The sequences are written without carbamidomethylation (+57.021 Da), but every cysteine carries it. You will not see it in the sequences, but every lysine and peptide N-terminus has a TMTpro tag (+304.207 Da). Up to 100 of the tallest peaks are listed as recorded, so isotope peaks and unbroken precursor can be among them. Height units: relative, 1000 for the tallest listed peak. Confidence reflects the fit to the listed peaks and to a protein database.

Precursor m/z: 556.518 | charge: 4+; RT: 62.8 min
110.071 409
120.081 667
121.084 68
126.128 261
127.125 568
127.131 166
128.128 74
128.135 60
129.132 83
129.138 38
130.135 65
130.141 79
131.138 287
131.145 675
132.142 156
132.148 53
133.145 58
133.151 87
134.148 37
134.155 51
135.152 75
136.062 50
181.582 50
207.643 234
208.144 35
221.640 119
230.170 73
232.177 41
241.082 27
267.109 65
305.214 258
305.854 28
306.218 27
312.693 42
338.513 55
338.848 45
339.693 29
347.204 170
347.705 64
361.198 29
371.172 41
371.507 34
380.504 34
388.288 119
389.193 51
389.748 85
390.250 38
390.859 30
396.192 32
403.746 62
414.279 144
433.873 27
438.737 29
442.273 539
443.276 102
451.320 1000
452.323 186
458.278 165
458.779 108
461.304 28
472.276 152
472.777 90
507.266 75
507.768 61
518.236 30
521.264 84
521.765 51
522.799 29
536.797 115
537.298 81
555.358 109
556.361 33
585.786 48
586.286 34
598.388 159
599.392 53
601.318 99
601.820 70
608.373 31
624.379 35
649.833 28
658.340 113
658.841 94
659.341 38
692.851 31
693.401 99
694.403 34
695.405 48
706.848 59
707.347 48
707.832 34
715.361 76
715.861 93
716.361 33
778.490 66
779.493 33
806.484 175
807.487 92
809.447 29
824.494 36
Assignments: 451.320 (y1) | 598.388 (y2) | 442.273 (b1) | 221.640 (b1²⁺) | 380.504 (b6³⁺) | 695.405 (y3-NH3) | 809.447 (y4-NH3) | 624.379 (b3-H3PO4) | 312.693 (b3-H3PO4²⁺) | 396.192 (b4-H3PO4²⁺) | 521.264 (b6-H3PO4²⁺) | 585.786 (b7-H3PO4²⁺) | 414.279 (a1) | 267.109 (HE internal) | 110.071 (imm H) | 120.081 (imm F) | 305.214 (tag ion) | 126.128 (reporter) | 127.125 (reporter) | 127.131 (reporter) | 128.128 (reporter) | 128.135 (reporter) | 129.132 (reporter) | 129.138 (reporter) | 130.135 (reporter) | 130.141 (reporter) | 131.138 (reporter) | 131.145 (reporter) | 132.142 (reporter) | 132.148 (reporter) | 133.145 (reporter) | 133.151 (reporter) | 134.148 (reporter) | 134.155 (reporter) | 135.152 (reporter) | 121.084 (imm F isotope) | 306.218 (tag ion isotope) | 443.276 (b1 isotope) | 452.323 (y1 isotope) | 521.765 (b6-H3PO4²⁺ isotope) | 586.286 (b7-H3PO4²⁺ isotope) | 599.392 (y2 isotope)
ID: HIS[Phospho]S[Phospho]IHEENNFK
Reliability: 99%
Mods: phosphorylation on S3 and phosphorylation on S4 | Molecular formula: C79[13C]14H147N21[15N]4O33P2 | Bonds covered: 4 of 11 | Source protein: Coronin (PF3D7_1251200, Q8I4S2) | Residues: 568-579 | Species: Plasmodium falciparum | Residues the ladder does not order: I2-H6, E7-N10

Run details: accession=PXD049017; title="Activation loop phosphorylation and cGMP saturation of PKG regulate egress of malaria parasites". This one is from Plasmodium falciparum 3D7. Sample conditions: strain: 3D7; material: schizonts; treatment: compound 2 for 2 h then washout for 15 min; extract: phosphopeptides (SMOAC TiO2 and Fe-NTA), high pH reversed-phase fraction; tmt mix: PKG-GFP control, pkg T695A and pkg T695E lines (rapamycin treated), 3 biological x 2 technical replicates; fraction: 4. The protein sample was treated with trypsin for digestion. Spectra were acquired by HCD fragmentation; the instrument was Orbitrap Eclipse.